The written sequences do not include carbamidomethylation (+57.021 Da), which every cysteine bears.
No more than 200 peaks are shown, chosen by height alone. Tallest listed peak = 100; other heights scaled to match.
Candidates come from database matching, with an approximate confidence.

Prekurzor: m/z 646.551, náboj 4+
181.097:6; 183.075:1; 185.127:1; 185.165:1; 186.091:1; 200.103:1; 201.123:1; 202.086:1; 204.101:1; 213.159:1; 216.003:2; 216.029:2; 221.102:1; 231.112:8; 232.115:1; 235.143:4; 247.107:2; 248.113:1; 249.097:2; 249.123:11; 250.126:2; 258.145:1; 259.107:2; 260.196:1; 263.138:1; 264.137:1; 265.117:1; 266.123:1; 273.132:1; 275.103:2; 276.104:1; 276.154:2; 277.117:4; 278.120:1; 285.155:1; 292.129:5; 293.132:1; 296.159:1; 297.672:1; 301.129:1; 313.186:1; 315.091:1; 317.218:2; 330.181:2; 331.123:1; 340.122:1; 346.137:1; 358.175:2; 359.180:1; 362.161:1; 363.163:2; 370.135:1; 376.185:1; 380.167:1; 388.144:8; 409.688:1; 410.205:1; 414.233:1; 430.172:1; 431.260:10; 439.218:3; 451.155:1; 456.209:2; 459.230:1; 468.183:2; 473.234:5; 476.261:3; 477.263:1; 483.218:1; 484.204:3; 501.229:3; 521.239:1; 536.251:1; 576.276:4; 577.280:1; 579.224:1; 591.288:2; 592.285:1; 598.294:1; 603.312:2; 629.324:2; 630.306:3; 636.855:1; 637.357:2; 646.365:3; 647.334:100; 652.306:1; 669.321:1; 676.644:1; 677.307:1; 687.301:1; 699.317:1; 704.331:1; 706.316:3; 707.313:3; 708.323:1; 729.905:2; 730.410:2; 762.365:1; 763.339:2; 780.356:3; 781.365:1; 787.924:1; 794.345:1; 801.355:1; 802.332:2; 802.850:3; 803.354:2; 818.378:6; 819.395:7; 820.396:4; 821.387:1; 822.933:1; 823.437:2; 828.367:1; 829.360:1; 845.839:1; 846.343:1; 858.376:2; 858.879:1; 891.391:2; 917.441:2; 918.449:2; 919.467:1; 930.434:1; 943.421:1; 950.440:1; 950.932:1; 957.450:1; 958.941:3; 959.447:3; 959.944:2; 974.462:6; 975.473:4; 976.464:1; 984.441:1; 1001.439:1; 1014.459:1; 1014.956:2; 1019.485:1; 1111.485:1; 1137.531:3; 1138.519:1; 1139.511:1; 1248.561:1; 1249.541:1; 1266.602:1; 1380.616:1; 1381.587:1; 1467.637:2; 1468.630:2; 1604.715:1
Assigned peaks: 276.154 y2 +EK, 439.218 y3 +Y, 576.276 y4 +H, 704.331 y5 +Q, 818.378 y6 +N, 409.688 y6²⁺, 917.441 y7 +V, 459.230 y7²⁺, 974.462 y8 +G, 1137.531 y9 +Y, 1380.616 y11 +DQ, 1467.637 y12 +S, 1604.715 y13 +H, 802.850 y13²⁺, 958.941 y16²⁺ +AIQ, 277.117 b2 +EF, 376.185 b3 +V, 258.145 y2-H2O, 687.301 y5-NH3, 801.355 y6-NH3, 957.450 y8-NH3, 1248.561 y10-NH3, 794.345 y13-NH3²⁺, 858.376 y14-NH3²⁺, 950.440 y16-NH3²⁺, 1014.459 y17-NH3²⁺, 259.107 b2-H2O, 358.175 b3-H2O, 521.239 b4-H2O, 249.123 a2, 313.186 internal-QAI, 331.123 internal-SDQ, 340.122 internal-HSD, 363.163 internal-YQA, 380.167 internal-NQH, 410.205 internal-FVY, 430.172 internal-HYE, 468.183 internal-QHSD, 250.126 a2+i, 278.120 b2+i, 359.180 b3-H2O+i, 577.280 y4+i, 803.354 y13²⁺+i, 858.879 y14-NH3²⁺+i, 959.447 y16²⁺+i, 959.944 y16²⁺+2i, 975.473 y8+i, 1014.956 y17-NH3²⁺+i, 1468.630 y12+i
Peptide call: EFVYQAIQHSDQYGVNQHYEK (confidence 0.99)
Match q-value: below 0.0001
Observed mass: 2582.175 Da

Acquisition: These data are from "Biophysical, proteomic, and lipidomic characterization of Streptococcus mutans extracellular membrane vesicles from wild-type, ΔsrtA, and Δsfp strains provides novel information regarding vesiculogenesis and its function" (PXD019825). Sample species: Streptococcus mutans serotype C. Sample details: material: cytoplasmic membrane; medium: Terleckyj defined medium; genotype: srtA deletion. Proteins were digested with trypsin. Measured on Q Exactive HF.